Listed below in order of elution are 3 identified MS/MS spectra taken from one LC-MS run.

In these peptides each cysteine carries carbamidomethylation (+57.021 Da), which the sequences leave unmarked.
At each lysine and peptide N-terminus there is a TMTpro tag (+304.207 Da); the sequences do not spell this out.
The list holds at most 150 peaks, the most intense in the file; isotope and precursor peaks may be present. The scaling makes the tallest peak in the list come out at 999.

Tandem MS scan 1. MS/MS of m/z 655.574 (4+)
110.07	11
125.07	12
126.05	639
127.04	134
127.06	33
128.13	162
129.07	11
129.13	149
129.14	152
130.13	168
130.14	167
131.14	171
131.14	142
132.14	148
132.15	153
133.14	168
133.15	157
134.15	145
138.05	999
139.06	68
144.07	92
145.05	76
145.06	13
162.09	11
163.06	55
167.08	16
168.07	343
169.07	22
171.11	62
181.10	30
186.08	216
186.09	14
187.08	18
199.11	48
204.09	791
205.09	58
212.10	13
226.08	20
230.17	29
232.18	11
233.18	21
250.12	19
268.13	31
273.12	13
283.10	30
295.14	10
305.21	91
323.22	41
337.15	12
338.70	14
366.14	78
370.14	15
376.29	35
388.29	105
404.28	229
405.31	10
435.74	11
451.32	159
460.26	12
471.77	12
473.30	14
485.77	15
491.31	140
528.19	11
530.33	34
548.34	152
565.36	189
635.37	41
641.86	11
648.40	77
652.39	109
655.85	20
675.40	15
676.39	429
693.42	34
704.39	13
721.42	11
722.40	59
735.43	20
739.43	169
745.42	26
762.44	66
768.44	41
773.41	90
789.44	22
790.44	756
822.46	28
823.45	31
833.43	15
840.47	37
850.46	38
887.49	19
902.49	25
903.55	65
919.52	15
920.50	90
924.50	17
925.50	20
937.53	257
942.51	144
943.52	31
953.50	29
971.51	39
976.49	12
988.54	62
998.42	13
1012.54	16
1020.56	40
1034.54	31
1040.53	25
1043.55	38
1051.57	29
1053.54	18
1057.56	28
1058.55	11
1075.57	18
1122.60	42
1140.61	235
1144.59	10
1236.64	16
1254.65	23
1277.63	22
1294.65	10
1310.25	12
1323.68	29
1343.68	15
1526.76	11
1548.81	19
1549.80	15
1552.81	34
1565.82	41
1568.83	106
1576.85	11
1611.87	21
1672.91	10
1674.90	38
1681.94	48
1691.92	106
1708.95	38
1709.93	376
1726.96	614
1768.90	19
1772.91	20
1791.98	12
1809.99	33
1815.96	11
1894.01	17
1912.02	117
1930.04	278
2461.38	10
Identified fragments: 128.13 reporter ion, 129.13 reporter ion, 129.14 reporter ion, 130.13 reporter ion, 130.14 reporter ion, 131.14 reporter ion, 131.14 reporter ion, 132.14 reporter ion, 132.15 reporter ion, 133.14 reporter ion, 133.15 reporter ion, 134.15 reporter ion, 138.05 oxonium HexNAc fragment, 139.06 oxonium HexNAc fragment 13C, 144.07 oxonium HexNAc fragment, 145.06 internal-SG, 168.07 oxonium HexNAc-2H2O, 169.07 oxonium HexNAc-2H2O 13C, 171.11 internal-PT-CO, 181.10 internal-PT-H2O, 186.08 oxonium HexNAc-H2O, 186.09 internal-GQ, 187.08 oxonium HexNAc-H2O 13C, 199.11 internal-PT, 204.09 oxonium HexNAc, 205.09 oxonium HexNAc 13C, 212.10 internal-NP, 273.12 internal-SGQ, 305.21 tag ion, 366.14 oxonium HexHexNAc, 376.29 a(1)+, 404.28 b(1)+, 451.32 y(1)+, 473.30 b(2)-H2O+, 491.31 b(2)+, 530.33 b(3)-H2O+, 548.34 b(3)+, 565.36 y(2)+, 635.37 y(3)-NH3+, 648.40 a(4)+, 652.39 y(3)+, 676.39 b(4)+, 721.42 y(4)-H2O+, 722.40 y(4)-NH3+, 739.43 y(4)+, 762.44 a(5)+, 773.41 b(5)-NH3+, 790.44 b(5)+, 822.46 y(5)-H2O+, 823.45 y(5)-NH3+, 840.47 y(5)+, 887.49 b(6)+, 919.52 y(6)-H2O+, 920.50 y(6)-NH3+, 937.53 y(6)+, 971.51 b(7)-NH3+, 988.54 b(7)+, 1034.54 y(7)-NH3+, 1051.57 y(7)+, 1057.56 b(8)-H2O+, 1075.57 b(8)+, 1236.64 y(9)+, 1323.68 y(10)+, 1726.96 Y0+, 1930.04 Y1+
Top hit: VSGQNPTSSN[Glycan:HexNAc2Hex3]K
Estimated confidence: probable, 90%
Bond coverage: 10 of 10
Precursor neutral mass: 2618.267 Da

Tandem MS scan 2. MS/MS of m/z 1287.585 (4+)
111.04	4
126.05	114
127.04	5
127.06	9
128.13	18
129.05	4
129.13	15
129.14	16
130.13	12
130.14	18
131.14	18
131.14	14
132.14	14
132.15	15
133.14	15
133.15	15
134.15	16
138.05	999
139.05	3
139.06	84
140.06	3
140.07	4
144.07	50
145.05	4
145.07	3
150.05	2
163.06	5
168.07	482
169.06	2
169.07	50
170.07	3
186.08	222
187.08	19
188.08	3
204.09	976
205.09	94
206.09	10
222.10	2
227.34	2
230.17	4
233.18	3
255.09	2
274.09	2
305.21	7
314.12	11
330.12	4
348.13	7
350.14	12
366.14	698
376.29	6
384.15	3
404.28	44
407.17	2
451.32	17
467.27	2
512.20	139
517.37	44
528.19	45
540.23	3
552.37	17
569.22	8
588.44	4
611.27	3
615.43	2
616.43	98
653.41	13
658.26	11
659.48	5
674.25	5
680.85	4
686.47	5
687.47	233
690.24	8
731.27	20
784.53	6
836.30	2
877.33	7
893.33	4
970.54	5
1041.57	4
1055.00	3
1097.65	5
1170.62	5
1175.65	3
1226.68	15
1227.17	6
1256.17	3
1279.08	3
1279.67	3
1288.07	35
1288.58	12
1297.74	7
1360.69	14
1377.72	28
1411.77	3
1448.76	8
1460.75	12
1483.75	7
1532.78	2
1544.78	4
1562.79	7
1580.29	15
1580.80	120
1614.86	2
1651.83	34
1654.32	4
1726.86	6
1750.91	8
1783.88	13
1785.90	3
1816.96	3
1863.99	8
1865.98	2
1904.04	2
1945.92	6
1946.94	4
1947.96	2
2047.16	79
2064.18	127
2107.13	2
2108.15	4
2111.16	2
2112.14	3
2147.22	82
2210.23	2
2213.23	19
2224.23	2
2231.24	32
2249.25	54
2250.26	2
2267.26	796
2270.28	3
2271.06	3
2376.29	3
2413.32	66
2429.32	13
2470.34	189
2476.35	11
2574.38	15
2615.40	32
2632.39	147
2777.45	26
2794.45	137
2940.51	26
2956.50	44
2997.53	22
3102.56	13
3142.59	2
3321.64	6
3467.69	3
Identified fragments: 128.13 reporter ion, 129.13 reporter ion, 129.14 reporter ion, 130.13 reporter ion, 130.14 reporter ion, 131.14 reporter ion, 131.14 reporter ion, 132.14 reporter ion, 132.15 reporter ion, 133.14 reporter ion, 133.15 reporter ion, 134.15 reporter ion, 138.05 oxonium HexNAc fragment, 139.06 oxonium HexNAc fragment 13C, 144.07 oxonium HexNAc fragment, 145.07 oxonium HexNAc fragment 13C, 168.07 oxonium HexNAc-2H2O, 169.07 oxonium HexNAc-2H2O 13C, 170.07 oxonium HexNAc-2H2O 13C2, 186.08 oxonium HexNAc-H2O, 187.08 oxonium HexNAc-H2O 13C, 188.08 oxonium HexNAc-H2O 13C2, 204.09 oxonium HexNAc, 205.09 oxonium HexNAc 13C, 206.09 oxonium HexNAc 13C2, 305.21 tag ion, 366.14 oxonium HexHexNAc, 404.28 b(1)+, 451.32 y(1)+, 512.20 oxonium HexHexNAcFuc, 517.37 b(2)+, 528.19 oxonium Hex2HexNAc, 540.23 internal-PPSEE, 552.37 y(2)+, 611.27 internal-PPSEEA, 616.43 b(3)+, 653.41 y(3)+, 659.48 a(4)+, 687.47 b(4)+, 1226.68 b(9)+, 1360.69 y(10)-NH3+, 1377.72 y(10)+, 2064.18 Y0+, 2267.26 Y1+, 2413.32 Y1+Fuc+, 2470.34 Y2+, 2632.39 Y3+, 2794.45 Y4+, 2956.50 Y5+
Top hit: VLVAPPSEEANTTK, glycosylated (about 3082 Da of glycan, composition uncertain), taking the precursor as the M+1 isotope peak
Estimated confidence: probable, 90%
Precursor neutral mass: 5146.311 Da

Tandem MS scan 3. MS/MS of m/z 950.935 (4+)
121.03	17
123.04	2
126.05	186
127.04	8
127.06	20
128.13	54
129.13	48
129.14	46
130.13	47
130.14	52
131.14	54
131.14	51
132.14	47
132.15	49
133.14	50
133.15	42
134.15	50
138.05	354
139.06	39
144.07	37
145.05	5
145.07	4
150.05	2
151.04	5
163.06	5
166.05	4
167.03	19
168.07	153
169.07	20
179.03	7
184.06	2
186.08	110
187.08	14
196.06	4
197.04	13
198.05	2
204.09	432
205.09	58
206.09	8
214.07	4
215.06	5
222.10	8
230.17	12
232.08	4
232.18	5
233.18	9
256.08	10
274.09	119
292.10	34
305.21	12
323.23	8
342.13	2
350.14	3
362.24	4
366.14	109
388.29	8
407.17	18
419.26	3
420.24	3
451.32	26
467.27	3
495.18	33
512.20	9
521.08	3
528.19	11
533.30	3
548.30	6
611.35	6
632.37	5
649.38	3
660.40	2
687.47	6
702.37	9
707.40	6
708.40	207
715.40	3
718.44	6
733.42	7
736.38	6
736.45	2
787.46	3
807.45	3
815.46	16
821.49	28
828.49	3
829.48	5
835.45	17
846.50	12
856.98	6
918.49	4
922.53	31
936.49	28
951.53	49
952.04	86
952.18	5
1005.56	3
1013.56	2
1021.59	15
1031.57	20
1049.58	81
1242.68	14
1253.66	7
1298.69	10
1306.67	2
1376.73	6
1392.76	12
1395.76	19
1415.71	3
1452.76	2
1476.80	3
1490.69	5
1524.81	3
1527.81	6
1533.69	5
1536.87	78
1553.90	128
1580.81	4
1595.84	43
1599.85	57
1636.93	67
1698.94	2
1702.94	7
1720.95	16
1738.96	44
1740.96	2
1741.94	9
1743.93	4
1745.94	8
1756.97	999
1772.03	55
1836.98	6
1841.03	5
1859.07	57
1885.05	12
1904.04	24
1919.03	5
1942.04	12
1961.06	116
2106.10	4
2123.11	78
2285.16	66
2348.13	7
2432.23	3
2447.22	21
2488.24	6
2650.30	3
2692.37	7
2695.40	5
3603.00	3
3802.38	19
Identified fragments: 128.13 reporter ion, 129.13 reporter ion, 129.14 reporter ion, 130.13 reporter ion, 130.14 reporter ion, 131.14 reporter ion, 131.14 reporter ion, 132.14 reporter ion, 132.15 reporter ion, 133.14 reporter ion, 133.15 reporter ion, 134.15 reporter ion, 138.05 oxonium HexNAc fragment, 139.06 oxonium HexNAc fragment 13C, 144.07 oxonium HexNAc fragment, 145.07 oxonium HexNAc fragment 13C, 168.07 oxonium HexNAc-2H2O, 169.07 oxonium HexNAc-2H2O 13C, 186.08 oxonium HexNAc-H2O, 187.08 oxonium HexNAc-H2O 13C, 204.09 oxonium HexNAc, 205.09 oxonium HexNAc 13C, 206.09 oxonium HexNAc 13C2, 274.09 oxonium NeuAc-H2O, 292.10 oxonium NeuAc, 305.21 tag ion, 366.14 oxonium HexHexNAc, 451.32 y(1)+, 528.19 oxonium Hex2HexNAc, 708.40 y(3)+, 821.49 y(4)+, 846.50 b(6)+, 922.53 y(5)+, 1021.59 y(6)+, 1553.90 Y0+, 1756.97 Y1+
Top hit: GGN[Glycan:HexNAc5Hex4NeuAc2]VTLPCK selected as M+1
Estimated confidence: probable, 90%
Bond coverage: 5 of 8
Precursor neutral mass: 3799.711 Da (M+1 peak)

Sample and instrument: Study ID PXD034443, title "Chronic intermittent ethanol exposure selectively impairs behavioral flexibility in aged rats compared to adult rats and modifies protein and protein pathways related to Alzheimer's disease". Source organism: Rattus norvegicus. The enzyme used for digestion was trypsin. The measurements were made on Q Exactive HF.